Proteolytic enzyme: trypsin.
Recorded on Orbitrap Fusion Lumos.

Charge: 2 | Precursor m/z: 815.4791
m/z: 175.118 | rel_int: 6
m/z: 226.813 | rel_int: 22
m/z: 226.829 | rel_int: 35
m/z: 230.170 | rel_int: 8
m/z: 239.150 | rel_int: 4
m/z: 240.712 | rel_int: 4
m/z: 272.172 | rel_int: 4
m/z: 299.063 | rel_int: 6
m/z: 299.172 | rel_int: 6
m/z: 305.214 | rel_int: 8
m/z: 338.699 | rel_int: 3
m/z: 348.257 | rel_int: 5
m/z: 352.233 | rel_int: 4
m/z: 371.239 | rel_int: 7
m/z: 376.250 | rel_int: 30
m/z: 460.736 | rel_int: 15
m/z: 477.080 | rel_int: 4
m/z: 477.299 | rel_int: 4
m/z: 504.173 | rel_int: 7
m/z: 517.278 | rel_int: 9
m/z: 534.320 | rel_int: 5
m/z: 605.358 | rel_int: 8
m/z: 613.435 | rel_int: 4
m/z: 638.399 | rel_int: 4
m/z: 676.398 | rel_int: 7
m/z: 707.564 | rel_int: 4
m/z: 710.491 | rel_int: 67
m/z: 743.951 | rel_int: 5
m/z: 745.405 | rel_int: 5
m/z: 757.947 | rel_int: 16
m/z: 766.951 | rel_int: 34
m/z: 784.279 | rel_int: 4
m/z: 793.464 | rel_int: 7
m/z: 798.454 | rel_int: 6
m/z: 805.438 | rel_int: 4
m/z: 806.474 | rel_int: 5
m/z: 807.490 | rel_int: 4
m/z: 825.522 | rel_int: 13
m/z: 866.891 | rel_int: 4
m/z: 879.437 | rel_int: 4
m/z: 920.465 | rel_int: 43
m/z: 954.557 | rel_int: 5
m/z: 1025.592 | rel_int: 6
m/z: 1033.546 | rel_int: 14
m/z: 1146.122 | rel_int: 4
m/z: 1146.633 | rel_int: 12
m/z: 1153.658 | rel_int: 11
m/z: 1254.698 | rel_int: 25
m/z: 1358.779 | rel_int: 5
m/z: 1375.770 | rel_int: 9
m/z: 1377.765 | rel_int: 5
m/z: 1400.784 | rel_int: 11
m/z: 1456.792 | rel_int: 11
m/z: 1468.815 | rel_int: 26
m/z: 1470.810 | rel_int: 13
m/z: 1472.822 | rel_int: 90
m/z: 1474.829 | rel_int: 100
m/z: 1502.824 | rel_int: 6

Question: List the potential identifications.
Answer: [+304.2071]-ATGAAEDLLIVRP (0.99)

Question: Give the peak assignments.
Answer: y2 = 272.172, y3 = 371.239, y6 = 710.491, y7 = 825.522, y8 = 954.557, y9 = 1025.592, y11 = 1153.658, y12 = 1254.698, b1 = 376.250, b2 = 477.299, b3 = 534.320, b4 = 605.358, b5 = 676.398, b6 = 805.438, b7 = 920.465, b8 = 1033.546, b9 = 1146.633, b11 = 1358.779, b12^2+ = 757.947, a1 = 348.257, p-18^2+ = 806.474, cleaved tag = 305.214

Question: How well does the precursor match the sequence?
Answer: Using the theoretical m/z of 815.4784, one obtains an error of +0.9 ppm.

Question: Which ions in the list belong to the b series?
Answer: b1, b2, b3, b4, b5, b6, b7, b8, b9, b11 and b12.

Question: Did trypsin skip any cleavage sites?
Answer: None present.

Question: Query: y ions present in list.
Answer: y2, y3, y6, y7, y8, y9, y11 and y12.